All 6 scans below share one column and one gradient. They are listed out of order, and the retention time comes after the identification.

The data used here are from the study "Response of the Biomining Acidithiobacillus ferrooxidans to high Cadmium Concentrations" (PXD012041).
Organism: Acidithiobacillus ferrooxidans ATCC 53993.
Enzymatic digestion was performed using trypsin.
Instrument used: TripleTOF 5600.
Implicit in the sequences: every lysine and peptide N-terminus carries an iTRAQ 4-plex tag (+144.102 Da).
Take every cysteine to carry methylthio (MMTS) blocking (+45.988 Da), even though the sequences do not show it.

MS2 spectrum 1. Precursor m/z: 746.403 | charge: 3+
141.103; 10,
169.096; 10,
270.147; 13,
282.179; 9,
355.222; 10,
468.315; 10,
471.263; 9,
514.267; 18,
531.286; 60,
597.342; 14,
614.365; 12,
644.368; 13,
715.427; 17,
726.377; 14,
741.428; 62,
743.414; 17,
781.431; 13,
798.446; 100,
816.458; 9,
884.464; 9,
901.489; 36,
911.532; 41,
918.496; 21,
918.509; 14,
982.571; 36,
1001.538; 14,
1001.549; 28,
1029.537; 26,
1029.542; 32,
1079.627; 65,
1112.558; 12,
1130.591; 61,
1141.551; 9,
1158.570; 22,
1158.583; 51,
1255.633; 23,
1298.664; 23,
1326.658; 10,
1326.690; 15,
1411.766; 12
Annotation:
  531.286 y5+
  644.368 y6+
  741.428 y7+
  798.446 y8+
  911.532 y9+
  982.571 y10+
  1079.627 y11+
  614.365 b4+
  743.414 b5+
  901.489 b7+
  1029.542 b8+
  1158.583 b9+
  1255.633 b10+
  1326.690 b11+
  514.267 y5-NH3+
  781.431 y8-NH3+
  355.222 b2-NH3+
  597.342 b4-NH3+
  726.377 b5-NH3+
  884.464 b7-NH3+
  1141.551 b9-NH3+
  1001.549 a8+
  1130.591 a9+
  141.103 int. PA-CO
  169.096 int. PA
  282.179 int. PAL
Rank 1: ARLEETGQEPALGPLPATSR (confidence 99%)
Retention time: 79.6 min

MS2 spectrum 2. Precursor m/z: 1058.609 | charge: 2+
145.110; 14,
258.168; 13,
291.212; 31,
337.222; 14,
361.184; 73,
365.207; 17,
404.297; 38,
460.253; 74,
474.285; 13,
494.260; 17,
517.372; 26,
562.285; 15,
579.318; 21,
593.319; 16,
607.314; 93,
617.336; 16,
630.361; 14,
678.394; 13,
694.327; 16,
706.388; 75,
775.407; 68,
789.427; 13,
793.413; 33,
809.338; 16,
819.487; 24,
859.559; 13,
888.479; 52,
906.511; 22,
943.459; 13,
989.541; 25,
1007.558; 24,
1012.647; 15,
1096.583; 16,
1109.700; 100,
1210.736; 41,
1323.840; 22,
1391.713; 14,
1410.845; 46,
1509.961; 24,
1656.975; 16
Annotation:
  291.212 y1+
  404.297 y2+
  1012.647 y8+
  1109.700 y9+
  1210.736 y10+
  1323.840 y11+
  1410.845 y12+
  1509.961 y13+
  1656.975 y14+
  361.184 b2+
  460.253 b3+
  607.314 b4+
  706.388 b5+
  793.413 b6+
  906.511 b7+
  1007.558 b8+
  775.407 b6-H2O+
  888.479 b7-H2O+
  989.541 b8-H2O+
  678.394 a5+
  494.260 int. PGPIE
  145.110 cleaved tag
Rank 1: TDVFVSITPGPIEVLIK (confidence 99%)
Retention time: 166.6 min

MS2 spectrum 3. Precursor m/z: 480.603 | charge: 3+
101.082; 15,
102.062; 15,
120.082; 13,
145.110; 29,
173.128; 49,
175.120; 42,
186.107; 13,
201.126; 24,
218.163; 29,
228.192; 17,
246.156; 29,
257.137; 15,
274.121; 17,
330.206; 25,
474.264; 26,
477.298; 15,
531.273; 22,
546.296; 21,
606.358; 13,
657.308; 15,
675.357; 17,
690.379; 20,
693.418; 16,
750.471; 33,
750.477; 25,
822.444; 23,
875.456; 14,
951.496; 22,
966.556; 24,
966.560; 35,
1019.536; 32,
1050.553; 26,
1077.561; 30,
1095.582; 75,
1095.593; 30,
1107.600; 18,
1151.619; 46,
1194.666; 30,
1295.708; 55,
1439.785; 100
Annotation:
  175.120 y1+
  750.477 y5+
  966.556 y7+
  1095.593 y8+
  1194.666 y9+
  246.156 b1+
  474.264 b3+
  218.163 a1+
  477.298 int. GKF
  120.082 imm(F)
  145.110 cleaved tag
Rank 1: TVESEGKFVR (confidence 99%)
Retention time: 40.7 min

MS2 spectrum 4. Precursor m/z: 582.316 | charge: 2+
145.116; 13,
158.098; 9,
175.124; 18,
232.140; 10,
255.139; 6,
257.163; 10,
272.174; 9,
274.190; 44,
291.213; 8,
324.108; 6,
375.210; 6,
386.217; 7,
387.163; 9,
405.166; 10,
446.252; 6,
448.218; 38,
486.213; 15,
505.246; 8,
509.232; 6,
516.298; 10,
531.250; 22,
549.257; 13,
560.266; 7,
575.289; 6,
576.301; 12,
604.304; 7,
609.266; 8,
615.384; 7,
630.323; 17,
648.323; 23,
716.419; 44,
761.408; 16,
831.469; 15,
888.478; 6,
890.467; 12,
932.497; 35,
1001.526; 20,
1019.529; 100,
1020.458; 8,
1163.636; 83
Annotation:
  274.190 y2+
  615.384 y5+
  716.419 y6+
  831.469 y7+
  932.497 y8+
  232.140 b1+
  448.218 b3+
  549.257 b4+
  648.323 b5+
  761.408 b6+
  890.467 b7+
  257.163 y2-NH3+
  531.250 b4-H2O+
  630.323 b5-H2O+
  1163.636 precursor+
Rank 1: STDTVIEVR (confidence 99%)
Retention time: 48.7 min

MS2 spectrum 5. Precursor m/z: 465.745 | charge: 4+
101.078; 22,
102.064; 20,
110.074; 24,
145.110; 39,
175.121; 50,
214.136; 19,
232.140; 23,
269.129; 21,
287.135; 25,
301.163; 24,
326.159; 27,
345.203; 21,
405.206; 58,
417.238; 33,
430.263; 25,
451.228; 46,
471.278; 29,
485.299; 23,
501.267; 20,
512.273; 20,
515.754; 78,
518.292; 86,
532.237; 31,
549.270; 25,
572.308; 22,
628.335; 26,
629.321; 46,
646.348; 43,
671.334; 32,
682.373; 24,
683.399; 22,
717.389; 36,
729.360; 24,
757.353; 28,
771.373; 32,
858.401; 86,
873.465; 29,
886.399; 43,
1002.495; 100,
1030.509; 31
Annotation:
  175.121 y1+
  405.206 y3+
  518.292 y4+
  646.348 y5+
  717.389 y6+
  232.140 b1+
  451.228 b7++
  1030.509 b8+
  515.754 b8++
  572.308 b9++
  287.135 y2-NH3+
  501.267 y4-NH3+
  628.335 y5-H2O+
  629.321 y5-NH3+
  671.334 b5-NH3+
  145.110 cleaved tag
Rank 1: SANDRVNEIAQLTER (confidence 99%)
Retention time: 72.0 min

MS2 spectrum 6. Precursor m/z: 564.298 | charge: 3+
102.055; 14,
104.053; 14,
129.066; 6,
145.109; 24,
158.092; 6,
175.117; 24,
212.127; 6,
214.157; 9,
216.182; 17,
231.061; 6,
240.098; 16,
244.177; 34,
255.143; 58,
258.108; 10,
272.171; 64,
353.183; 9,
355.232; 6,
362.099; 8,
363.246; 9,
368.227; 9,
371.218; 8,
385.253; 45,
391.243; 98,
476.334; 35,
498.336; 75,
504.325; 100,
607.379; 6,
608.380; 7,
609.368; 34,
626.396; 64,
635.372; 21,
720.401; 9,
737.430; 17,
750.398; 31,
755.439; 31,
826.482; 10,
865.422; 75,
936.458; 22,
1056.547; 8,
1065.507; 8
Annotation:
  175.117 y1+
  272.171 y2+
  385.253 y3+
  498.336 y4+
  626.396 y5+
  755.439 y6+
  826.482 y7+
  1056.547 y9+
  244.177 b1+
  391.243 b2+
  504.325 b3+
  635.372 b4+
  750.398 b5+
  865.422 b6+
  936.458 b7+
  1065.507 b8+
  158.092 y1-NH3+
  255.143 y2-NH3+
  368.227 y3-NH3+
  609.368 y5-NH3+
  737.430 y6-H2O+
  216.182 a1+
  363.246 a2+
  476.334 a3+
  231.061 int. DD
  240.098 int. EQ-H2O
  258.108 int. EQ
  355.232 int. QLL
  362.099 int. MDD
  102.055 imm(E)
  104.053 imm(M)
  145.109 cleaved tag
Rank 1: VFIMDDAEQLLPR (confidence 99%)
Retention time: 143.9 min